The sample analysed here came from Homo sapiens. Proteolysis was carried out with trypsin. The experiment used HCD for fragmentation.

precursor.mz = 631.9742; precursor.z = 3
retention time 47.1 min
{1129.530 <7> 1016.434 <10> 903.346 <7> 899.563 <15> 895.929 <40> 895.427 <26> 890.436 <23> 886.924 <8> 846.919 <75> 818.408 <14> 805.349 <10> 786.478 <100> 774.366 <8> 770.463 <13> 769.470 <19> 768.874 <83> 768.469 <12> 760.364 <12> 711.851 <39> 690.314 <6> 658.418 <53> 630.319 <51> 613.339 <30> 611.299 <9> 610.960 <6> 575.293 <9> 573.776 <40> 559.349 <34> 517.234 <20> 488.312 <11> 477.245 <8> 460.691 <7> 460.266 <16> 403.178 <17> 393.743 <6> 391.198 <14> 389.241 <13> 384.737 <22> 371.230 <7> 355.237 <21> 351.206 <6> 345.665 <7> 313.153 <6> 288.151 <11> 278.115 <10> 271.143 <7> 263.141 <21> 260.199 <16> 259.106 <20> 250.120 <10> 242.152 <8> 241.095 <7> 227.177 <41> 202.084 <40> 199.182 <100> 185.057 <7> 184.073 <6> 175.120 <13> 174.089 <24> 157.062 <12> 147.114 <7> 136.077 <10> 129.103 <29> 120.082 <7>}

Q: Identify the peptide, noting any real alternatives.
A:
1. NSGVNYLILDDDDRER (prob. 99%)

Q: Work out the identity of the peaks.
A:
m/z 175.12: y1
m/z 460.27: y3
m/z 575.29: y4
m/z 288.15: y4^2
m/z 345.67: y5^2
m/z 805.35: y6
m/z 403.18: y6^2
m/z 460.69: y7^2
m/z 517.23: y8^2
m/z 573.78: y9^2
m/z 630.32: y10^2
m/z 711.85: y11^2
m/z 768.87: y12^2
m/z 818.41: y13^2
m/z 846.92: y14^2
m/z 890.44: y15^2
m/z 202.08: b2
m/z 259.11: b3
m/z 903.35: y7-17
m/z 1016.43: y8-17
m/z 1129.53: y9-17
m/z 760.36: y12-17^2
m/z 184.07: b2-18
m/z 185.06: b2-17
m/z 241.10: b3-18
m/z 174.09: a2
m/z 199.18: LI-28 internal
m/z 227.18: LI internal
m/z 250.12: NY-28 internal
m/z 271.14: GVN internal
m/z 278.12: NY internal
m/z 391.20: NYL internal
m/z 136.08: Imm-Y

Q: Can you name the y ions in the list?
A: y1, y3, y4, y5, y6, y7, y8, y9, y10, y11, y12, y13, y14 and y15.

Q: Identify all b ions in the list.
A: b2 and b3.